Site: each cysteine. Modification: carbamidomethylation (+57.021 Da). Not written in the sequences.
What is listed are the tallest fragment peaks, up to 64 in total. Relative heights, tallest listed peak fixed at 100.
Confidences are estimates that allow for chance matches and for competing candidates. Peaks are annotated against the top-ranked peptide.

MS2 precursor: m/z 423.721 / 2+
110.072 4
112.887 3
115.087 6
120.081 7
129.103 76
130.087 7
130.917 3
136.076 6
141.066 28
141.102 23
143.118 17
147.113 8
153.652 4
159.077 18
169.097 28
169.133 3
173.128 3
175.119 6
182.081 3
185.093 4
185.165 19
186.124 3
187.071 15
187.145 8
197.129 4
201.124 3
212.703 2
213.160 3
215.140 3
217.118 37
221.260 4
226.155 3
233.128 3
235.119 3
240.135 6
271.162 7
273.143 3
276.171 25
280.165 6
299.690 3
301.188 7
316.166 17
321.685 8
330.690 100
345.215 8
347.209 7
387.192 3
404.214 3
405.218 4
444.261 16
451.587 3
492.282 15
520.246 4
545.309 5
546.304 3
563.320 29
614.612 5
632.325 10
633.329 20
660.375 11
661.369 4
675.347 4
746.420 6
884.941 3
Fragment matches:
217.118  y2 +PT
345.215  y3 +K
492.282  y4 +F
563.320  y5 +A
660.375  y6 +P
330.690  y6(2+)
187.071  b2 +AD
545.309  y5-H2O
321.685  y6-H2O(2+)
159.077  a2
316.166  internal-PAF
347.209  internal-AFK
444.261  internal-PAFK
120.081  Imm-F
Assignment: ADPAFKPT 99%
Modified residues: none | Formula: C39H59N9O12 | Matched intensity: 41% | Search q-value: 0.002 | Termini: one end was not made by the enzyme

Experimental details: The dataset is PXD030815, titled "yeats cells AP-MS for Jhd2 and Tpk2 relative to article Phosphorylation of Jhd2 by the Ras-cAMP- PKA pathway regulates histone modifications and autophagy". Sample: Saccharomyces cerevisiae. Experimental condition: material: affinity-purified protein complexes from cell lysate; medium: YPD rich medium; time: grown to OD600 1.0; extract: anti-FLAG or IgG bead affinity purification, on-bead trypsin digest. enzyme=trypsin. Tandem mass spectra were obtained on Q Exactive HF by means of HCD fragmentation.